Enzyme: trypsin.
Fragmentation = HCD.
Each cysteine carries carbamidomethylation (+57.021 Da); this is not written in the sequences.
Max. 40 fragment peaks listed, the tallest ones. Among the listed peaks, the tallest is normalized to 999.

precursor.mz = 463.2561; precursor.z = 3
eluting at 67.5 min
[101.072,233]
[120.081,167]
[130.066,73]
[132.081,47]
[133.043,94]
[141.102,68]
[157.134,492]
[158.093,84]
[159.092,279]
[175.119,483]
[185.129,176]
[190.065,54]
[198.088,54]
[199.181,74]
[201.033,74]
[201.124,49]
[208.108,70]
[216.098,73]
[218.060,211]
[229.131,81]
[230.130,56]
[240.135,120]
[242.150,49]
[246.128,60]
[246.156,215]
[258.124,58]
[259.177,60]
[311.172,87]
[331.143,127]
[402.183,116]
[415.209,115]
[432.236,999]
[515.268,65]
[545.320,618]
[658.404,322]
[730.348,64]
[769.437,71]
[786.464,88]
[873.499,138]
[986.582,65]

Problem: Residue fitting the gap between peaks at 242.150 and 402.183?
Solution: The gap amounts to 160.033; the matching residue is cysteine (C) with carbamidomethylation at residue mass 160.031.

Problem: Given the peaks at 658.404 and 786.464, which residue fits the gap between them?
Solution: Gap of 128.060 observed, consistent with residue mass 128.059 for glutamine (Q).

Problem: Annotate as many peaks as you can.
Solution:
| m/z | ion |
|---|---|
| 101.072 | Imm-Q |
| 133.043 | Imm-C(cam) |
| 157.134 | a2 |
| 158.093 | y1-NH3 |
| 159.092 | Imm-W |
| 175.119 | y1 |
| 185.129 | b2 |
| 190.065 | int(GC-CO) |
| 198.088 | int(SQ-H2O) |
| 201.124 | int(LS) |
| 208.108 | y3-NH3 2+ |
| 216.098 | int(SQ) |
| 218.060 | int(GC) |
| 229.131 | y2-NH3 |
| 230.130 | int(WA-CO) |
| 242.150 | b3 |
| 246.156 | y2 |
| 258.124 | int(WA) |
| 331.143 | int(LGC) |
| 402.183 | b4 |
| 415.209 | y3-NH3 |
| 432.236 | y3 |
| 515.268 | b5 |
| 545.320 | y4 |
| 658.404 | y5 |
| 769.437 | y6-NH3 |
| 786.464 | y6 |
| 873.499 | y7 |
| 986.582 | y8 |

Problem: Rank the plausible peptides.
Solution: ALGCLSQLIWAR (prob. 99%)

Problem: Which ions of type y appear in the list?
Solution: y1, y2, y3, y4, y5, y6, y7 and y8.

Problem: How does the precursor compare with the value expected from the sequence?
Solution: theoretical_mz=463.2553; error=+1.6 ppm.